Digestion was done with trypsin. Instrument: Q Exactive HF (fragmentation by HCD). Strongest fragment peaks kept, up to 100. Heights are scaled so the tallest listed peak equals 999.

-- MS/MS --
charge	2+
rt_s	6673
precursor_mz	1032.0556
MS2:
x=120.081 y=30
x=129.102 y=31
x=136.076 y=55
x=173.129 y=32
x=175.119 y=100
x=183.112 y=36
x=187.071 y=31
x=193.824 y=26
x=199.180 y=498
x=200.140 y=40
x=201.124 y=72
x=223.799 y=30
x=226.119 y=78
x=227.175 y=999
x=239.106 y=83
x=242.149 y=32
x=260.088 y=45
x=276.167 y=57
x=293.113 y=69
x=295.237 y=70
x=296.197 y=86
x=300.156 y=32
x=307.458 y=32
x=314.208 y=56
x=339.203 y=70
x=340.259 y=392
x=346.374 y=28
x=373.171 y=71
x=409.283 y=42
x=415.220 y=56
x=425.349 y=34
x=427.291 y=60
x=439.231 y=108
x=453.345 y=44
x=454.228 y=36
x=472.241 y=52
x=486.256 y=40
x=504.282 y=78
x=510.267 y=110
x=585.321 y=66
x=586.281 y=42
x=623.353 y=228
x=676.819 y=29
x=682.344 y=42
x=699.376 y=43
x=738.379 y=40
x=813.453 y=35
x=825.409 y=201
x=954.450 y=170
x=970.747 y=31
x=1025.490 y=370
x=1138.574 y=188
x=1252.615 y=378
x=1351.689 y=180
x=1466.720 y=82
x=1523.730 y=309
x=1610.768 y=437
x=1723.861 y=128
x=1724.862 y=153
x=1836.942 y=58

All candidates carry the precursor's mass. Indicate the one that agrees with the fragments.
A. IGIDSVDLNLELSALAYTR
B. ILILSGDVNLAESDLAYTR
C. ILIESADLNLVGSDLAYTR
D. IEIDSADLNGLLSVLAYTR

Choose B, ILILSGDVNLAESDLAYTR.

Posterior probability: 99%
Explained peaks:
- Imm-Y, 136.076
- internal-LS-CO, 173.129
- y1, 175.119
- internal-LS-H2O, 183.112
- a2, 199.180
- internal-LS, 201.124
- b2, 227.175
- internal-SGD, 260.088
- y2, 276.167
- internal-ILS-H2O, 296.197
- internal-DLA, 300.156
- internal-ILS, 314.208
- b3, 340.259
- internal-LSGD, 373.171
- a4, 425.349
- internal-LILS, 427.291
- y3, 439.231
- b4, 453.345
- y4, 510.267
- y5, 623.353
- y6, 738.379
- y7, 825.409
- y8, 954.450
- y9, 1025.490
- y10, 1138.574
- y11, 1252.615
- y12, 1351.689
- y13, 1466.720
- y14, 1523.730
- y15, 1610.768
- y16, 1723.861
- y16 isotope, 1724.862
- y17, 1836.942